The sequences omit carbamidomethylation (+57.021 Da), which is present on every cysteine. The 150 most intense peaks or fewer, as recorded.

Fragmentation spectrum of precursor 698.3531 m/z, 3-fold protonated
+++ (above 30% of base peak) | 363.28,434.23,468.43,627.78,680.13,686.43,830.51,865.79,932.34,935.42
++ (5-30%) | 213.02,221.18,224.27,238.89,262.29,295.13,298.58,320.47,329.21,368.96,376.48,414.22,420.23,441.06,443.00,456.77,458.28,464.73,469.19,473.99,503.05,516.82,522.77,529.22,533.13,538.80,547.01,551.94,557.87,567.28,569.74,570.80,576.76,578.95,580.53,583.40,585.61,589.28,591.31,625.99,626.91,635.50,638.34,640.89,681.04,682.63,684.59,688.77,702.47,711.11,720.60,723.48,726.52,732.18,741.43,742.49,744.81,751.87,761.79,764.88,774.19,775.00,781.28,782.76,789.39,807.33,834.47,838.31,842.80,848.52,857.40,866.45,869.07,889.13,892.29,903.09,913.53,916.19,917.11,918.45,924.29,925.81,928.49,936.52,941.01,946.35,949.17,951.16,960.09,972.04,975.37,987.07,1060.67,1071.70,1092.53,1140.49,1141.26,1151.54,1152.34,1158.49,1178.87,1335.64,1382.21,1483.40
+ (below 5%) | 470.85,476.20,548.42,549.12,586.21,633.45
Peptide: VIPPPS(ph)PGVFSPGSFLATSR
Confidence: 0.75
Competing matches: VIPPPSPGVFS(ph)PGSFLATSR (0.25)
Precursor neutral mass: 2092.037 Da
Explained peaks (best match): b2 (213.02) | y2 (262.29) | y3 (363.28) | y4 (434.23) | y9++ (468.43) | y5-H2O (529.22) | y5 (547.01) | b11-H2O++ (570.80) | y11++ (585.61) | b15-H2O++ (764.88) | b15++ (774.19) | y7 (781.28) | b8-H2O (807.33) | b16++ (830.51) | y8 (838.31) | b17++ (865.79) | y17++ or y18-H3PO4++ (892.29) | y9-NH3 (918.45) | b9 (924.29) | y9 (935.42) | y9 13C (936.52) | y18++ (941.01) | b19++ (960.09) | b11-H2O (1140.49) | y11-H2O (1151.54) | b11 (1158.49)

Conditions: Recorded for this sample: organism: Chlamydomonas reinhardtii; material: cells; genotype: wild type; medium: photoautotrophic, nitrogen-deficient, air with 5% CO2. Digestion was done with trypsin. Mass spectrometer: LTQ Orbitrap. Low-resolution MS/MS; allow 0.5 m/z on fragment masses.